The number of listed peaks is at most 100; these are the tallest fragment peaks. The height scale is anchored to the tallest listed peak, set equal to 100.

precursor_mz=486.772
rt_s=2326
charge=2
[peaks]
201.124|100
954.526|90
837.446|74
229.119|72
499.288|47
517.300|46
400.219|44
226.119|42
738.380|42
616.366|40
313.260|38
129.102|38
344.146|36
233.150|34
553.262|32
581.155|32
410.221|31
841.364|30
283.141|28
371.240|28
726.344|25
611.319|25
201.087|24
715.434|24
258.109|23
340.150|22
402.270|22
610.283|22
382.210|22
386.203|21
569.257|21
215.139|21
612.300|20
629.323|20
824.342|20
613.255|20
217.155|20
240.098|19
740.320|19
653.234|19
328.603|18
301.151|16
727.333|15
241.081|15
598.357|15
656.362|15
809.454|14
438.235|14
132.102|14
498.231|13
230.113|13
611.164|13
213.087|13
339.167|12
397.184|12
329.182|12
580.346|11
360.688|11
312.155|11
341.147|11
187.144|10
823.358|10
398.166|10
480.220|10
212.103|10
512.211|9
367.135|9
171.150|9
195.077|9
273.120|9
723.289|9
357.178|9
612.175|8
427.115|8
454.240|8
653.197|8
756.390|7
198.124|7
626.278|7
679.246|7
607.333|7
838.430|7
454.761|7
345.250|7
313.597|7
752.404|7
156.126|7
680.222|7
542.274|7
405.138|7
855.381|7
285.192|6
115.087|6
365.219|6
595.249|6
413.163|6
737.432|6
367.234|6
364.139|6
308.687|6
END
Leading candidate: QEVVDGKVV, probability 99%
Modified residues: none
Theoretical neutral mass: 971.5288 Da
Cleavages seen: 6 of 8
Protein's organism: Homo sapiens
Observed mass: 971.529 Da
Residues whose order the peaks leave open: Q1-E2
Peak assignments:
837.45,b8-H2O+
499.29,y5-H2O+
517.30,y5+
400.22,int(VDGK)
738.38,b7-H2O+
616.37,y6+
553.26,b5-H2O+
715.43,y7+
258.11,b2+
340.15,b3-NH3+
402.27,y4+
610.28,b6-H2O+
217.16,y2+
240.10,b2-H2O+
301.15,int(DGK)
241.08,b2-NH3+
598.36,y6-H2O+
438.24,b4-H2O+
230.11,a2+
339.17,b3-H2O+
329.18,a3+
357.18,b3+
756.39,b7+
838.43,b8-NH3+
345.25,y3+
285.19,int(GKV)
308.69,y6++
Likely interfering peptide: VEDPQGNTI, 2+, precursor 486.74. Ions: y1+ 132.10, b2+ 229.12, y2+ 233.15, b3+ 344.15, b5+ 569.26, b6+ 626.28, y6+ 629.32, b7+ 740.32, b8+ 841.36

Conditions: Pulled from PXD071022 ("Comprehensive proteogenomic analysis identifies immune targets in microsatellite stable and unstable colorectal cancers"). The specimen is from Homo sapiens. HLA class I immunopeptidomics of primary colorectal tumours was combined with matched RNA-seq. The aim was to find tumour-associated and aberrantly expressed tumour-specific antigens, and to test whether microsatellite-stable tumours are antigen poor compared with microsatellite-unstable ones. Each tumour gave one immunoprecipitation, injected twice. The sample: material: primary tumor tissue (large intestine); clinical group: mucinous adenocarcinoma; extract: HLA class I peptides (W6/32 immunoprecipitation). Data were acquired on peptides that had not been treated with a protease. Note that the instrument was Orbitrap Ascend.